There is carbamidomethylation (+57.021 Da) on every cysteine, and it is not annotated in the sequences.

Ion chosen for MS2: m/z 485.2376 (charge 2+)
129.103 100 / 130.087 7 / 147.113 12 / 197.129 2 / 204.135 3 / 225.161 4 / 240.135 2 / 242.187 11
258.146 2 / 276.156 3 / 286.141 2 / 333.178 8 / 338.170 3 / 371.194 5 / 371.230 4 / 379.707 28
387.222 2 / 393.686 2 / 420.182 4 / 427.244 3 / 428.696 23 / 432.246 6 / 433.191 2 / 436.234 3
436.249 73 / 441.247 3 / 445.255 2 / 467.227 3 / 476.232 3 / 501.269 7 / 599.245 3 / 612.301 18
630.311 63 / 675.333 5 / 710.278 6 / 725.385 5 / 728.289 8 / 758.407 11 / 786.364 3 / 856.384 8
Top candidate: LKES(ph)VGEK
Estimated confidence: 0.99
Calculated monoisotopic mass: 968.4580 Da | Error: +2.8 ppm | Share of listed intensity explained: 87% | Cleavages seen: 7 of 7 | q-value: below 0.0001 | Source protein: UBX domain-containing protein 6 (UBXN6, Q9BZV1) | Residues: 23-30 | Order taken from the database: none
Marked peaks: y1+ 147.11 | y2+ 276.16 | y3+ 333.18 | y4+ 432.25 | y5+ 599.25 | y6+ 728.29 | y7+ 856.38 | y7++ 428.70 | b2+ 242.19 | b3+ 371.23 | y1-H2O+ 129.10 | y1-NH3+ 130.09 | y2-H2O+ 258.15 | y5-H3PO4+ 501.27 | y6-H3PO4+ 630.31 | y6-H2O+ 710.28 | y7-H3PO4+ 758.41 | y7-H3PO4++ 379.71 | y7-NH3++ 420.18 | b2-NH3+ 225.16 | b7-H3PO4+ 725.39 | p-H3PO4++ 436.25 | p-H2O++ 476.23 | internal-VGE 286.14

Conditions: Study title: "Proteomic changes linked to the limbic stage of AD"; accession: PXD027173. Sampled organism(s): Homo sapiens. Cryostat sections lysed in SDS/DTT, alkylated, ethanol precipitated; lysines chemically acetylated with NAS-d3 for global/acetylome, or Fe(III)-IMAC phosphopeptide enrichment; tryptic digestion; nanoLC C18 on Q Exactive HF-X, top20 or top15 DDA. Sample details: material: brain tissue, perirhinal cortex; clinical group: Alzheimer's disease (Braak stage III-IV); extract: Fe(III)-IMAC phosphopeptide enrichment. The proteins had been digested by trypsin. Fragmentation was done with HCD.